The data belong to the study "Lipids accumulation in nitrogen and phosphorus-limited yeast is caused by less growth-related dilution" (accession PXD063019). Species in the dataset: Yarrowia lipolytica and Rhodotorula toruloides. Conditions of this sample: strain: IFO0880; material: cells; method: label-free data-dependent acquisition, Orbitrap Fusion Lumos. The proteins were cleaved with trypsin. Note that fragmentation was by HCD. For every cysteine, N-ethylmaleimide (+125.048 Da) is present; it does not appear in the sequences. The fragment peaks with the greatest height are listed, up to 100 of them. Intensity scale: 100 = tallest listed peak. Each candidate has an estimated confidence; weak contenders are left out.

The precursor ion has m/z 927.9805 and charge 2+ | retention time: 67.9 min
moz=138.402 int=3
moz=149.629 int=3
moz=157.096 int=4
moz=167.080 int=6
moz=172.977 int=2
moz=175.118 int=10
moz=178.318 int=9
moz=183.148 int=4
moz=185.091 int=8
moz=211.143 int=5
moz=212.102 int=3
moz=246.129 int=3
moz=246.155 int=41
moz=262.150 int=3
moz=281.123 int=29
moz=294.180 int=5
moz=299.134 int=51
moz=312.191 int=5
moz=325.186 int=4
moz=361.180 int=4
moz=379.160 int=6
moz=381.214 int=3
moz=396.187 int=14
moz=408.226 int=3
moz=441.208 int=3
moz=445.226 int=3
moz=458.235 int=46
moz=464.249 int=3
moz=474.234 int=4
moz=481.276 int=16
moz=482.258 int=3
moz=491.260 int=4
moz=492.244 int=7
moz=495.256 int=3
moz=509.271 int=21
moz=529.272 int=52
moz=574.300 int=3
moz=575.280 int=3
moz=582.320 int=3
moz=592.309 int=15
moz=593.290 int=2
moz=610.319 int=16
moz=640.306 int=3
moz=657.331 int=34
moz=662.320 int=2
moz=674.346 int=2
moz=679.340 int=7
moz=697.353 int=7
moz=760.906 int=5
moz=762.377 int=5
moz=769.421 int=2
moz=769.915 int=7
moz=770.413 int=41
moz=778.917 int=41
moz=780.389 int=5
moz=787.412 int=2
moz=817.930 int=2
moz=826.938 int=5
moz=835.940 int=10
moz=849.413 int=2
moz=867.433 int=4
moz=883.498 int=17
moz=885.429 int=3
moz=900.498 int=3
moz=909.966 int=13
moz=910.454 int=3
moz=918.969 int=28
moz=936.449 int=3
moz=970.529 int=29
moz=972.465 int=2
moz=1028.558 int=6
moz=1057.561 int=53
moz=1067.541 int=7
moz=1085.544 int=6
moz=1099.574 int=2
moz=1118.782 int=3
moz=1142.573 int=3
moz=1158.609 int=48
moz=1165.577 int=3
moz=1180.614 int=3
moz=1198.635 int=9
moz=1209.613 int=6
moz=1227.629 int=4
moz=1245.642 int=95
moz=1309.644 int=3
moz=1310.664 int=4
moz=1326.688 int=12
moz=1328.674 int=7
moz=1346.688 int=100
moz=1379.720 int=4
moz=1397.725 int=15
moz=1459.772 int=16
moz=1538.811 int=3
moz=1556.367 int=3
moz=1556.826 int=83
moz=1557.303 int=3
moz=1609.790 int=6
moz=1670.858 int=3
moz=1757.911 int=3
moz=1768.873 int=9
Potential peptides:
#1 PSNPLTSTSSLLQAPDAR | almost certain
Elemental formula: C78H131N23O29
Backbone bonds with an ion: 17 of 17
Precursor neutral mass: 1853.946 Da
Order not fixed by the main ion series: none
Interpreted peaks: y13 (1346.688); y12 (1245.642); y15 (1556.826); y10 (1057.561); y5 (529.272); b3 (299.134); y11 (1158.609); y4 (458.235); y15++ (778.917); y2 (246.155); y7 (770.413); y6 (657.331); y9 (970.529); b3-H2O (281.123); prec-H2O++ (918.969); b5 (509.271); y8 (883.498); y14 (1459.772); b6 (610.319); a5 (481.276); b6-H2O (592.309); b14 (1397.725); b4 (396.187); b13 (1326.688); y1 (175.118); y16++ (835.940); b12 (1198.635); b2 (185.091); b5-NH3 (492.244); b11-H2O (1067.541); y15-H2O++ (769.915); y13-H2O (1328.674); b7-H2O (679.340); b7 (697.353); b11 (1085.544); b2-H2O (167.080); b4-NH3 (379.160); y16-H2O++ (826.938); int(PLT) (312.191); int(PL) (211.143); b8-H2O (780.389); int(PLT-H2O) (294.180); int(PL-CO) (183.148); y12-H2O (1227.629); b5-H2O (491.260); b14-H2O (1379.720); a2 (157.096); y3 (361.180); int(NPL) (325.186); y4-NH3 (441.208); a6 (582.320); int(NP) (212.102); y16 (1670.858); y6-NH3 (640.306); b9 (885.429); y15-H2O (1538.811); y17 (1757.911); b12-H2O (1180.614); b6-NH3 (593.290); b10 (972.465)